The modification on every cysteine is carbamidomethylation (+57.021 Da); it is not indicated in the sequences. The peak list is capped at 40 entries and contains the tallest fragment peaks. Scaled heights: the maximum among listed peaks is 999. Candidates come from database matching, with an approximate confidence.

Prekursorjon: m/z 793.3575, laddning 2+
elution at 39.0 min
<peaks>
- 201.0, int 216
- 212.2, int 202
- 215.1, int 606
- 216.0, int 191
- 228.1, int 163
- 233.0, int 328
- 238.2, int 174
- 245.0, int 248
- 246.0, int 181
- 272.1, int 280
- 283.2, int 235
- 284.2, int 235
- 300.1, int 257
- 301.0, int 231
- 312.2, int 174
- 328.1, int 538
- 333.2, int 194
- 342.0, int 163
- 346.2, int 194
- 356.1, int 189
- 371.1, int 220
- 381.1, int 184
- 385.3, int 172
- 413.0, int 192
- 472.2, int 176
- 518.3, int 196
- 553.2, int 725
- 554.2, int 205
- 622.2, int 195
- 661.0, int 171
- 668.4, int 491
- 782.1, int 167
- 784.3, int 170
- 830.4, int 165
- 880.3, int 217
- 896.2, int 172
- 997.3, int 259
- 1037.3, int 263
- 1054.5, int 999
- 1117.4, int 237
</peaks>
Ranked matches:
#1 MTLWGTNNDGYTGR - 99%
Elemental formula: C67H100N20O23S
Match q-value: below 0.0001
Order not fixed by the main ion series: M1-T2, G10-Y11, T12-R14
Peak assignments: 1054.5 [y10] | 553.2 [y5] | 215.1 [b2-H2O or y2-NH3] | 328.1 [b3-H2O] | 668.4 [y6] | 233.0 [b2] | 1037.3 [y10-NH3] | 997.3 [y9] | 554.2 [y5 isotope] | 333.2 [y3] | 346.2 [b3] | 896.2 [y8] | 784.3 [prec-H2O^2] | 782.1 [y7]

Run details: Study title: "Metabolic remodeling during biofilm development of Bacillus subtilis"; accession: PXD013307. The sample comes from Bacillus subtilis subsp. subtilis NCIB 3610 = ATCC 6051 = DSM 10. Recorded for this sample: strain: NCIB 3610; material: pellicle biofilm cells; time: 28 h. Proteins were subjected to digestion with trypsin. Fragmentation was carried out by HCD. Fragment masses are of low resolution, good to about 0.5 m/z.